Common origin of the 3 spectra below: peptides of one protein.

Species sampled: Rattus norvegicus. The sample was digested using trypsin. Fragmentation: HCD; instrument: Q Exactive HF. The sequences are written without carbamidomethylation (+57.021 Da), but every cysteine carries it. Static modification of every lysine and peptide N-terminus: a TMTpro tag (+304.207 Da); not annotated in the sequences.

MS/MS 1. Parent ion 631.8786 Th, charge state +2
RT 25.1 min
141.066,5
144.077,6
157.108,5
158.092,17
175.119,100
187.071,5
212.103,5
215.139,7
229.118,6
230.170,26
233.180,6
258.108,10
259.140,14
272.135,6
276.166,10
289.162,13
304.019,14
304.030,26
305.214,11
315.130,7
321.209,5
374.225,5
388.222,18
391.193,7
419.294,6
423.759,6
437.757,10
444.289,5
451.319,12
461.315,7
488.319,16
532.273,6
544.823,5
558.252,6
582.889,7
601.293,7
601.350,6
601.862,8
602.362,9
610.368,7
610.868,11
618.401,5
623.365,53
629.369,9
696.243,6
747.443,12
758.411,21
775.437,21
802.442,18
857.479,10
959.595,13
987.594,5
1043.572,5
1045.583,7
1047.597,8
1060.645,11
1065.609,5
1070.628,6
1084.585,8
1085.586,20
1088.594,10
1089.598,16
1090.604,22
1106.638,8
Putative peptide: RGQEVLTR (95%)
Explained peaks:
141.066,5 (n/a)
144.077,6 (n/a)
157.108,5 (y1-H2O)
158.092,17 (y1-NH3)
175.119,100 (y1)
187.071,5 (n/a)
212.103,5 (n/a)
215.139,7 (int LT)
229.118,6 (int EV)
230.170,26 (n/a)
233.180,6 (n/a)
258.108,10 (int QE)
259.140,14 (y2-NH3)
272.135,6 (n/a)
276.166,10 (y2)
289.162,13 (n/a)
304.019,14 (n/a)
304.030,26 (n/a)
305.214,11 (tag ion)
315.130,7 (int GQE)
321.209,5 (n/a)
374.225,5 (n/a)
388.222,18 (b4 2+)
391.193,7 (n/a)
419.294,6 (n/a)
423.759,6 (n/a)
437.757,10 (b5 2+)
444.289,5 (n/a)
451.319,12 (n/a)
461.315,7 (b1)
488.319,16 (y4)
532.273,6 (n/a)
544.823,5 (b7 2+)
558.252,6 (n/a)
582.889,7 (n/a)
601.293,7 (n/a)
601.350,6 (n/a)
601.862,8 (n/a)
602.362,9 (n/a)
610.368,7 (n/a)
610.868,11 (n/a)
618.401,5 (a3)
623.365,53 (p-NH3 2+)
629.369,9 (b3-NH3)
696.243,6 (n/a)
747.443,12 (a4)
758.411,21 (b4-NH3)
775.437,21 (b4)
802.442,18 (y7)
857.479,10 (b5-NH3)
959.595,13 (a6)
987.594,5 (b6)
1043.572,5 (n/a)
1045.583,7 (n/a)
1047.597,8 (n/a)
1060.645,11 (n/a)
1065.609,5 (n/a)
1070.628,6 (b7-H2O)
1084.585,8 (n/a)
1085.586,20 (n/a)
1088.594,10 (n/a)
1089.598,16 (n/a)
1090.604,22 (n/a)
1106.638,8 (n/a)

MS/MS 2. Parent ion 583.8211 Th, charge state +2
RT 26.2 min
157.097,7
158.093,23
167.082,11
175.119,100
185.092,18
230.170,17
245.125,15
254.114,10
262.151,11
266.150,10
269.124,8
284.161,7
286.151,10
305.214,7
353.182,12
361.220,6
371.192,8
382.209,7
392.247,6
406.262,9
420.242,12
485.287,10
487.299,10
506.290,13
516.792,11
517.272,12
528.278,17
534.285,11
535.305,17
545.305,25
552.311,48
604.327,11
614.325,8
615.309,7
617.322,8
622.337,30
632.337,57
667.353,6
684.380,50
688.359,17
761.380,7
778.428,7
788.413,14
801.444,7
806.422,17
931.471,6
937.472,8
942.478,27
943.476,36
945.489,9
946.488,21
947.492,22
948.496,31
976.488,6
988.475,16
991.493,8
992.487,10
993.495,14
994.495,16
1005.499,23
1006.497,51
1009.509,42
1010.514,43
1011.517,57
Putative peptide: TESPSVSR (99%)
Explained peaks:
157.097,7 (n/a)
158.093,23 (y1-NH3)
167.082,11 (n/a)
175.119,100 (y1)
185.092,18 (n/a)
230.170,17 (n/a)
245.125,15 (y2-NH3)
254.114,10 (n/a)
262.151,11 (y2)
266.150,10 (int PSV-H2O)
269.124,8 (n/a)
284.161,7 (int PSV)
286.151,10 (n/a)
305.214,7 (tag ion)
353.182,12 (n/a)
361.220,6 (y3)
371.192,8 (int SPSV)
382.209,7 (n/a)
392.247,6 (n/a)
406.262,9 (b1)
420.242,12 (n/a)
485.287,10 (n/a)
487.299,10 (n/a)
506.290,13 (n/a)
516.792,11 (n/a)
517.272,12 (n/a)
528.278,17 (y5-NH3)
534.285,11 (n/a)
535.305,17 (b2)
545.305,25 (y5)
552.311,48 (n/a)
604.327,11 (b3-H2O)
614.325,8 (y6-H2O)
615.309,7 (y6-NH3)
617.322,8 (n/a)
622.337,30 (b3)
632.337,57 (y6)
667.353,6 (n/a)
684.380,50 (n/a)
688.359,17 (n/a)
761.380,7 (y7)
778.428,7 (a5)
788.413,14 (b5-H2O)
801.444,7 (n/a)
806.422,17 (b5)
931.471,6 (n/a)
937.472,8 (n/a)
942.478,27 (n/a)
943.476,36 (n/a)
945.489,9 (n/a)
946.488,21 (n/a)
947.492,22 (n/a)
948.496,31 (n/a)
976.488,6 (n/a)
988.475,16 (n/a)
991.493,8 (n/a)
992.487,10 (n/a)
993.495,14 (n/a)
994.495,16 (n/a)
1005.499,23 (n/a)
1006.497,51 (n/a)
1009.509,42 (n/a)
1010.514,43 (n/a)
1011.517,57 (n/a)

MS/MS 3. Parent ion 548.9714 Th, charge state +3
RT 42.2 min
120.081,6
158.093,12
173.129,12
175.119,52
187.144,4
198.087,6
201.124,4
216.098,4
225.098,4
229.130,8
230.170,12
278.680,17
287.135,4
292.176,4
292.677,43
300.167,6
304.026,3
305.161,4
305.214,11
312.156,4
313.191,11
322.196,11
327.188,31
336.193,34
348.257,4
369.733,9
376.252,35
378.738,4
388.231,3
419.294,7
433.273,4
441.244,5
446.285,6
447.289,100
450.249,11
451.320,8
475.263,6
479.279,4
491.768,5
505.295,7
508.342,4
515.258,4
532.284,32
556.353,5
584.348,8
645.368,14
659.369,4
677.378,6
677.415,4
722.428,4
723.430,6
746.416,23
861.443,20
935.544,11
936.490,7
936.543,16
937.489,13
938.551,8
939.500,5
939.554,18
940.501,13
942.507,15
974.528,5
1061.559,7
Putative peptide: AAHSIDTLGSAAAR (99%)
Explained peaks:
120.081,6 (n/a)
158.093,12 (y1-NH3)
173.129,12 (int SI-CO)
175.119,52 (y1)
187.144,4 (n/a)
198.087,6 (int GSA-H2O)
201.124,4 (int SI)
216.098,4 (int GSA)
225.098,4 (int HS)
229.130,8 (y2-NH3)
230.170,12 (n/a)
278.680,17 (n/a)
287.135,4 (int GSAA)
292.176,4 (n/a)
292.677,43 (b3 2+)
300.167,6 (y3-NH3)
304.026,3 (n/a)
305.161,4 (n/a)
305.214,11 (tag ion)
312.156,4 (n/a)
313.191,11 (n/a)
322.196,11 (n/a)
327.188,31 (b4-H2O 2+)
336.193,34 (b4 2+)
348.257,4 (a1)
369.733,9 (n/a)
376.252,35 (b1)
378.738,4 (n/a)
388.231,3 (y4)
419.294,7 (a2)
433.273,4 (n/a)
441.244,5 (b6-H2O 2+)
446.285,6 (n/a)
447.289,100 (b2)
450.249,11 (b6 2+)
451.320,8 (n/a)
475.263,6 (y5)
479.279,4 (n/a)
491.768,5 (b7-H2O 2+)
505.295,7 (n/a)
508.342,4 (n/a)
515.258,4 (y6-NH3)
532.284,32 (y6)
556.353,5 (a3)
584.348,8 (b3)
645.368,14 (y7)
659.369,4 (n/a)
677.378,6 (n/a)
677.415,4 (n/a)
722.428,4 (n/a)
723.430,6 (n/a)
746.416,23 (y8)
861.443,20 (y9)
935.544,11 (n/a)
936.490,7 (n/a)
936.543,16 (n/a)
937.489,13 (n/a)
938.551,8 (n/a)
939.500,5 (n/a)
939.554,18 (n/a)
940.501,13 (n/a)
942.507,15 (n/a)
974.528,5 (y10)
1061.559,7 (y11)

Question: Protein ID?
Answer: Acyl-CoA dehydrogenase family member 11 (Acad11, B3DMA2).

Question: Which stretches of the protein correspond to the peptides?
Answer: RGQEVLTR (377-384), TESPSVSR (555-562), AAHSIDTLGSAAAR (690-703).

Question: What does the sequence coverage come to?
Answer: In residues: 30 of 779, or 4%.